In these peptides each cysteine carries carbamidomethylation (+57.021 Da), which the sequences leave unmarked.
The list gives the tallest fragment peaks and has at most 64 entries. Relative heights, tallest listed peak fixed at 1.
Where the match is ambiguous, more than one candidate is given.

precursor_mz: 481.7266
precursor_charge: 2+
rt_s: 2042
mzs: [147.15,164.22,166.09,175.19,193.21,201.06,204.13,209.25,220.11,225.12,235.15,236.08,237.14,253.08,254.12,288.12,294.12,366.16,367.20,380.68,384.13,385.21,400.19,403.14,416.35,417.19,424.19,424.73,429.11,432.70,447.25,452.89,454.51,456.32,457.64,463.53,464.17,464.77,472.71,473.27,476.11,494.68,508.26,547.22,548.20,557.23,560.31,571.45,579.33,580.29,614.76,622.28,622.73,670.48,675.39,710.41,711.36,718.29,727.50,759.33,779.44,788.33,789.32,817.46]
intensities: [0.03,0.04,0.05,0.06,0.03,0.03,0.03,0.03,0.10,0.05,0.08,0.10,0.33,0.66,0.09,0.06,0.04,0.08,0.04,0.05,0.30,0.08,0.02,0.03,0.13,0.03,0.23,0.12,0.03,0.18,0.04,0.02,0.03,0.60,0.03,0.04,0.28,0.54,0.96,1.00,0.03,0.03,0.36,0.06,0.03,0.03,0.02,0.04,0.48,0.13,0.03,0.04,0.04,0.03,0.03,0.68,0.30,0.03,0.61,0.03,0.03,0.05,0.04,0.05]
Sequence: DHMYQLR
Certainty: almost certain
Not ruled out: none
Modified residues: none
Calculated mass: 961.4440 Da
Bonds covered: 6 of 6
Protein match: ENTH domain-containing protein (AB1Y20_006029, A0AB34J237)
Taxon: Prymnesium parvum
Observed mass: 961.439 Da
Residues whose order the peaks leave open: none
Explained peaks:
| m/z | ion |
|---|---|
| 175.19 | y1 |
| 288.12 | y2 |
| 416.35 | y3 |
| 579.33 | y4 |
| 710.41 | y5 |
| 424.19 | y6^2 |
| 253.08 | b2 |
| 384.13 | b3 |
| 547.22 | b4 |
| 675.39 | b5 |
| 788.33 | b6 |
| 235.15 | b2-H2O |
| 236.08 | b2-NH3 |
| 366.16 | b3-H2O |
| 225.12 | a2 |
| 472.71 | prec-H2O^2 |
| 385.21 | b3 isotope |
| 417.19 | y3 isotope |
| 548.20 | b4 isotope |
| 580.29 | y4 isotope |
| 711.36 | y5 isotope |

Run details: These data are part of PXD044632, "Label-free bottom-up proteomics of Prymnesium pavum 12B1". Species of origin: Prymnesium parvum. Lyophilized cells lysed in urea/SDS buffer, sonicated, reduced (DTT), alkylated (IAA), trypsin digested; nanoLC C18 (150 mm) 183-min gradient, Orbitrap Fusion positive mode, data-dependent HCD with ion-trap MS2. Sample conditions: strain: 12B1; material: lyophilized cell pellet; extract: tryptic peptides (urea/SDS lysate). Cleavage enzyme: trypsin. Spectra were acquired by CID fragmentation; the instrument was Orbitrap Fusion. Fragments were measured at unit resolution, so match them within 0.5 m/z.